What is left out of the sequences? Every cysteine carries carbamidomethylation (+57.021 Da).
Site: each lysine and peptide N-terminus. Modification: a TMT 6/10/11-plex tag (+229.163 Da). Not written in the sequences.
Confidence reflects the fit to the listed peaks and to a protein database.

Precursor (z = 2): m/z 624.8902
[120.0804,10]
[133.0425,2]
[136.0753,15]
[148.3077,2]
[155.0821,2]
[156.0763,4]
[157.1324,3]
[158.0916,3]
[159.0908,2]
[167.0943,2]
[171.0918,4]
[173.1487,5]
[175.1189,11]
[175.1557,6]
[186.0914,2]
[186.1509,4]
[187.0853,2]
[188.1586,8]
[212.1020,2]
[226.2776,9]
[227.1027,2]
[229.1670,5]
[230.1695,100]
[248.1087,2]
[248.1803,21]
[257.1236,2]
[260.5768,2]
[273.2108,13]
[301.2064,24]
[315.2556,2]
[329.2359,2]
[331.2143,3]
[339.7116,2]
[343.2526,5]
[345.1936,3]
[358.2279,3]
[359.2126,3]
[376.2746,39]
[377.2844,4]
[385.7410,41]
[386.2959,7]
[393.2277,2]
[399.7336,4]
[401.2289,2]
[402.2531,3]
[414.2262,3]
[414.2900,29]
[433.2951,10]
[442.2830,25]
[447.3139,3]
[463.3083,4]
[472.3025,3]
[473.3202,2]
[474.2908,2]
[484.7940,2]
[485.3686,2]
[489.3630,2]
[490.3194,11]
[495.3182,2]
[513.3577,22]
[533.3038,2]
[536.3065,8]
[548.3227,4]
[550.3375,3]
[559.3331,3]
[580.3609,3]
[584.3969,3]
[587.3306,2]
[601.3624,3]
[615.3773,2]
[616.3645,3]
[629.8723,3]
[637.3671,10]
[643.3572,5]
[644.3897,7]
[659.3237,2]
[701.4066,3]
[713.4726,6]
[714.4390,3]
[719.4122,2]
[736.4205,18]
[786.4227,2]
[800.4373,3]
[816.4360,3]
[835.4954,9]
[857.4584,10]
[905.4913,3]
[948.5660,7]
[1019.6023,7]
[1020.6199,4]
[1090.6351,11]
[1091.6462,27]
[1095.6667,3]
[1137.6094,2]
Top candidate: ALVLSCK
Confidence: highly likely, 85%
Next best: another sequence or form - less likely, 15%
Modifications: only the fixed ones; Theoretical neutral mass: 1247.7677 Da; Error: -1.5 ppm; Explained intensity: 41%; Bond coverage: 5 of 6; From protein: Cell cycle checkpoint protein RAD1 (RAD1, O60671); Location: 234-240; Protein's organism: Homo sapiens; Observed mass: 1247.766 Da; Order not fixed by the main ion series: L4-S5
Marked peaks:
intact tag 230.17
y1 376.27
b2 414.29
b1 301.21
b3 513.36
y4 736.42
a1 273.21
y5 835.50
y2 536.31
y6 948.57
a2 386.30
b5 713.47
a3 485.37
Imm-C(cam) 133.04

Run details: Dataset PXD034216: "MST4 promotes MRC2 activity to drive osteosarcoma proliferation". Source organism: Homo sapiens. The sample: strain: SaOS-2; material: osteosarcoma cells; tmt mix: MST4 overexpression and empty vector control, three replicates each. Proteins were subjected to digestion with trypsin. MS instrument: Orbitrap Fusion | fragmentation: HCD.